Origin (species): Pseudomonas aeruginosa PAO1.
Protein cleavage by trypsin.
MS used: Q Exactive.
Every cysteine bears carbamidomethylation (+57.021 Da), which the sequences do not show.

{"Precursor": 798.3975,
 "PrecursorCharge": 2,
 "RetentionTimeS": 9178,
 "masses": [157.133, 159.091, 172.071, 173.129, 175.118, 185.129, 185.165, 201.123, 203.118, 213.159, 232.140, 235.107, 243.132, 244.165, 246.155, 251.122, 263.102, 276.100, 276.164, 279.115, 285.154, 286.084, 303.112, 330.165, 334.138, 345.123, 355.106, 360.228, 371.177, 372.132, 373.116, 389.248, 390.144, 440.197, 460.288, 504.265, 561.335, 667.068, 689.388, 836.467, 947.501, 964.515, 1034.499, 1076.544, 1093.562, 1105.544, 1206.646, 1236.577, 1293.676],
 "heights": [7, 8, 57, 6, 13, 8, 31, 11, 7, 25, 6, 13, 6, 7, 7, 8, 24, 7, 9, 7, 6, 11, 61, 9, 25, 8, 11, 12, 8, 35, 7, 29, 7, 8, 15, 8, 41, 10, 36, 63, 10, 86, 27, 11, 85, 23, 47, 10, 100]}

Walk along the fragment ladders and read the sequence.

With m/z 798.3975 and charge 2+, the precursor has a neutral mass of 1594.780 Da.

y series from the C-terminal end, starting value H2O + H+ (19.018):
y1 175.118: +156.100 = R
y2 276.164: +101.046 = T
y3 389.248: +113.084 = L/I
y4 460.288: +71.040 = A
y5 561.335: +101.047 = T
y6 689.388: +128.053 = Q
y7 836.467: +147.079 = F
y8 964.515: +128.048 = Q
y9 1093.562: +129.047 = E
y10 1206.646: +113.084 = L/I
y11 1293.676: +87.030 = S
What remains between the final y ion and the whole peptide (MH+)? 302.11 = a gap, left open

b series read N-terminus first; origin at a proton (1.007):
b2 172.071: +171.064 = possibly G + N (order not shown)
b3 303.112: +131.041 = M
b4 390.144: +87.032 = S

Sequence with mass gaps: <171.064>MSLEQFQTALTR. I and L are not distinguished.

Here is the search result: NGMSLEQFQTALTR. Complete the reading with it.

171.064: NG, 171.064 by calculation
Total: 1594.777 Da calculated, 1594.780 Da from the precursor.

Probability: 99%
Ion assignments:
y1 175.118
y2 276.164
y3 389.248
y4 460.288
y5 561.335
y6 689.388
y7 836.467
y8 964.515
y9 1093.562
y10 1206.646
y11 1293.676
b2 172.071
b3 303.112
b4 390.144
y8-NH3 947.501
y9-NH3 1076.544
b3-NH3 286.084
b4-H2O 372.132
b4-NH3 373.116
AL-CO internal 157.133
SL-CO internal 173.129
AL internal 185.129
SL internal 201.123
LE internal 243.132
GMS internal 276.100
SLE internal 330.165